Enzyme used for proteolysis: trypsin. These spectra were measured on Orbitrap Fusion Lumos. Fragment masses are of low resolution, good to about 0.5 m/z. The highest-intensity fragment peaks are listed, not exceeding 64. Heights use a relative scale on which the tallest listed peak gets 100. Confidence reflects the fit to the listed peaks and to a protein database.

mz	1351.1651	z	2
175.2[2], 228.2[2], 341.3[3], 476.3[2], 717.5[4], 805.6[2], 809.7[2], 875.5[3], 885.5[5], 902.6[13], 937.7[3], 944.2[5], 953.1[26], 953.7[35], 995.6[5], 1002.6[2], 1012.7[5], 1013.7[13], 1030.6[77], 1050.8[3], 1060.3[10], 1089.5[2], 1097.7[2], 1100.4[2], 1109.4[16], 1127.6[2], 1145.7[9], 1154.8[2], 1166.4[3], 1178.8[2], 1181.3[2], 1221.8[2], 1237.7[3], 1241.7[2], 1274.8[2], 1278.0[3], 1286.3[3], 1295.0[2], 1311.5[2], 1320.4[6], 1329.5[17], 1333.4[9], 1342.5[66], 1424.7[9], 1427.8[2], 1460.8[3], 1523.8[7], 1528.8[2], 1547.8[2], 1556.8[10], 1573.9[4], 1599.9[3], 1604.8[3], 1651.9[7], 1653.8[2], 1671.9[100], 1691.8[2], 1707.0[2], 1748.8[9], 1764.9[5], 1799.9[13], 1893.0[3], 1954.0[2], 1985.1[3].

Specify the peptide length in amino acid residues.
Residues: 25.

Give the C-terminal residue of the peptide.
Residue: arginine (R).

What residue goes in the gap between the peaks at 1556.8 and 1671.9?
Measured gap 115.1 versus residue mass 115.0: a match to aspartate (D).

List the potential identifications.
LNIIEVDRGSGSWEDQPGGTNSLTR - 99%

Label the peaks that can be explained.
b(15)+ (1671.9) | y(10)+ (1030.6) | prec-H2O++ (1342.5) | b(8)+ (953.7) | y(18)++ (953.1) | b(16)+ (1799.9) | y(10)-NH3+ (1013.7) | y(9)+ (902.6) | y(20)++ (1060.3) | b(14)+ (1556.8) | y(17)+ (1748.8) | y(11)+ (1145.7) | y(10)-H2O+ (1012.7) | y(9)-NH3+ (885.5) | y(18)-H2O++ (944.2) | y(15)+ (1604.8) | y(13)+ (1460.8) | y(23)++ (1237.7) | b(3)+ (341.3) | b(12)+ (1241.7) | b(18)+ (1954.0) | a(14)+ (1528.8) | y(12)+ (1274.8) | b(15)-H2O+ (1653.8) | y(1)+ (175.2) | y(16)+ (1691.8) | b(13)+ (1427.8) | y(11)-H2O+ (1127.6) | b(2)+ (228.2) | y(14)+ (1547.8) | y(8)+ (805.6) | b(10)+ (1097.7) | y(4)+ (476.3)

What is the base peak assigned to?
m/z 1671.9, ion b(15)+, the first 15 residues (LNIIEVDRGSGSWED), charge 1+.

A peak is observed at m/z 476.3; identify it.
You are looking at y(4)+ at m/z 476.3, which corresponds to the last 4 residues (SLTR), charge 1+.